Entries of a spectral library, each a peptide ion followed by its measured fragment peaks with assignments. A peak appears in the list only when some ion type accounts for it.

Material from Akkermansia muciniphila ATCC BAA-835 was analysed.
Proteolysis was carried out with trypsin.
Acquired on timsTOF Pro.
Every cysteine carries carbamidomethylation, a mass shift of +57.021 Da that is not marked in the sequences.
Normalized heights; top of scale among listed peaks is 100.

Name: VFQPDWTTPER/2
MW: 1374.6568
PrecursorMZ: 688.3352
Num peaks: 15
219.150 3 a_2
276.135 5 int FQ
375.201 36 b_3
401.212 8 y_3
501.232 6 y_8++
502.261 11 y_4
556.257 13 y_9-H2O++
565.264 18 y_9++
603.305 31 y_5
679.822 8 precursor-NH3++
789.385 8 y_6
1001.466 100 y_8
1111.515 29 y_9-H2O
1129.525 6 y_9
1375.653 42 precursor
Chance of being right: 99%

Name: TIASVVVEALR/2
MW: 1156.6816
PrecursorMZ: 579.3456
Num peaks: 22
215.138 7 b_2
258.143 2 int ASV
271.172 1 y_2-NH3
286.175 13 b_3
345.210 1 a_4
355.198 17 b_4-H2O
359.240 9 y_3
371.227 2 int IASV
373.205 10 b_4
399.224 3 int VVEA
454.265 12 b_5-H2O
463.276 4 y_9-H2O++
472.273 5 b_5
488.281 20 y_4
553.331 4 b_6-H2O
570.337 3 precursor-H2O++
587.348 54 y_5
686.416 96 y_6
785.481 32 y_7
872.515 59 y_8
925.542 3 y_9-H2O
943.552 100 y_9
Chance of being right: 99%